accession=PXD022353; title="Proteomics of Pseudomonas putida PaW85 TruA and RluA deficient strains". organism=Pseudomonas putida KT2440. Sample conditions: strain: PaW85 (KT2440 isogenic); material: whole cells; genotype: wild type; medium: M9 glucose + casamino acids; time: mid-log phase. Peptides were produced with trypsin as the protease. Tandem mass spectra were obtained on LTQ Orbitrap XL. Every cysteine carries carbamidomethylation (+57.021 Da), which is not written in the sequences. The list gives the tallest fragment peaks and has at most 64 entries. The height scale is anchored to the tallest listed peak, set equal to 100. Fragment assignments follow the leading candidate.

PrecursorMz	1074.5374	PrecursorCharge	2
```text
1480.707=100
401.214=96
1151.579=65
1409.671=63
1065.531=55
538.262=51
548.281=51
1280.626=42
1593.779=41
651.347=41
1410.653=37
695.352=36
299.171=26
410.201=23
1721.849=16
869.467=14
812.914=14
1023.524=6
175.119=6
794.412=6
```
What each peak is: y1 +R at 175.119, y3 +PE at 401.214, y4 +F at 548.281, y5 +F at 695.352, y6 +V at 794.412, y8 +TQ at 1023.524, y10 +GA at 1151.579, y11 +E at 1280.626, y12 +E at 1409.671, y13 +A at 1480.707, y14 +L at 1593.779, y15 +Q at 1721.849, b3 +QGL at 299.171, b4-NH3 at 410.201, b5-NH3 at 538.262, b6-NH3 at 651.347, parent-H2O++ at 1065.531
Peptide matches:
  QGLQQLAEEGATQVFFPER	99%
Elemental formula: C95H146N26O31
Theoretical neutral mass: 2147.0647 Da
Error: -2.1 ppm
Share of listed intensity explained: 92%
Bonds covered: 13 of 18
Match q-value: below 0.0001
Source protein: Peptide chain release factor 3 (prfC, Q88PH8)
Position in protein: 411-429
Taxon: Pseudomonas putida